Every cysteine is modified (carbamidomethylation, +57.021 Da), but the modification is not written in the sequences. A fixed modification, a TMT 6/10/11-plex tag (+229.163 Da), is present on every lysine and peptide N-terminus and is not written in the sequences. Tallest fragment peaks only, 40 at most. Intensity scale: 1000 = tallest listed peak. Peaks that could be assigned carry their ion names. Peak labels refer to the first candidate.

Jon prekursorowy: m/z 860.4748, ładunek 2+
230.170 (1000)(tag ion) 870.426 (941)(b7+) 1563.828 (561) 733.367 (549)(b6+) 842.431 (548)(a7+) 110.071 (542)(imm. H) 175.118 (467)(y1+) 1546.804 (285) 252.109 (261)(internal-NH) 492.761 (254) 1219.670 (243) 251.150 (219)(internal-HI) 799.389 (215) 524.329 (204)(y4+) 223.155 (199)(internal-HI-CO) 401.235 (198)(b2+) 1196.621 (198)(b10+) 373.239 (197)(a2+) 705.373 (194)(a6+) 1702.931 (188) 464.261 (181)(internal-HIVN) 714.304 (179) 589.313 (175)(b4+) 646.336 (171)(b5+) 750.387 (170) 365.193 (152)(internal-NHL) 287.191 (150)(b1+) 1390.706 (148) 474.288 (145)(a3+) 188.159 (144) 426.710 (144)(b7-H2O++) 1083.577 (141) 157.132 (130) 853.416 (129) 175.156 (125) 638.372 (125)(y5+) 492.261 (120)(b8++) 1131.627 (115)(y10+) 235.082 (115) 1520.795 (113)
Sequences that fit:
* GNTSGSHIVNHLVR [very high, 99%]
Molecular formula: C70[13C]4H123N24[15N]O22; Theoretical neutral mass: 1718.9379 Da; Precursor mass error: -1.7 ppm; Matched intensity: 70%; Protein match: Regulator of nonsense transcripts 1 (Upf1, Q9EPU0); Position in protein: 144-157; Species: Mus musculus

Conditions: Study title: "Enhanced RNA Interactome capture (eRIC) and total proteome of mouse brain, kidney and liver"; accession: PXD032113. Organism: Mus musculus. Recorded for this sample: strain: C57BL/6J; genotype: wild type. Digestion enzyme: trypsin. The data come from Orbitrap Fusion Lumos.